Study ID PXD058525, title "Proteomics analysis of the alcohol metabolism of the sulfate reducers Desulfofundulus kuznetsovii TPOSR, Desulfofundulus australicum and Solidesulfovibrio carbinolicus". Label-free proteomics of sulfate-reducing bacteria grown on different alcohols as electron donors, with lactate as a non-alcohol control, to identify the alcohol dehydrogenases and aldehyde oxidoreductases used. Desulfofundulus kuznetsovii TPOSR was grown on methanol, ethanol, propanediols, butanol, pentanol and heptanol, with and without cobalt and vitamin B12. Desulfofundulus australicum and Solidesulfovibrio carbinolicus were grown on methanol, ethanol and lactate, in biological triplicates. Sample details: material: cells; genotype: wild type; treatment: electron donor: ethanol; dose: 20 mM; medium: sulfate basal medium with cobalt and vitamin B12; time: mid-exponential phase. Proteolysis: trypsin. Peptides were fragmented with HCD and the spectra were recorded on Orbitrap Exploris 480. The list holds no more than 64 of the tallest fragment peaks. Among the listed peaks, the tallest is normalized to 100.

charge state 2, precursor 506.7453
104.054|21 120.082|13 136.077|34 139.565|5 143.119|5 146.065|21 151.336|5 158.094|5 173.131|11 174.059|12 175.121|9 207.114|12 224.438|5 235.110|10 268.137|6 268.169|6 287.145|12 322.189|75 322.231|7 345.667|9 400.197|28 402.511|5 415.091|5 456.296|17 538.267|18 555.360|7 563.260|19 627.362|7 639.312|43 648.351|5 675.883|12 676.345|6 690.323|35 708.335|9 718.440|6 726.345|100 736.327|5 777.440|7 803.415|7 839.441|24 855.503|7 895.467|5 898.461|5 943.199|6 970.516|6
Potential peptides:
#1 [+42.0106]-MLSTTDFR - almost certain, 99%
Precursor mass error: +6.4 ppm; Bond coverage: 6 of 7; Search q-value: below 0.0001; Neutral mass: 1011.476 Da; Stretches of unproven order: T5-D6
Peak labels:
mz,ion
726.345,y6
322.189,y2
639.312,y5
839.441,y7
104.054,Imm-M
146.065,a1
538.267,y4
120.082,Imm-F
174.059,b1
287.145,b2
175.121,y1
708.335,y6-H2O
158.094,y1-NH3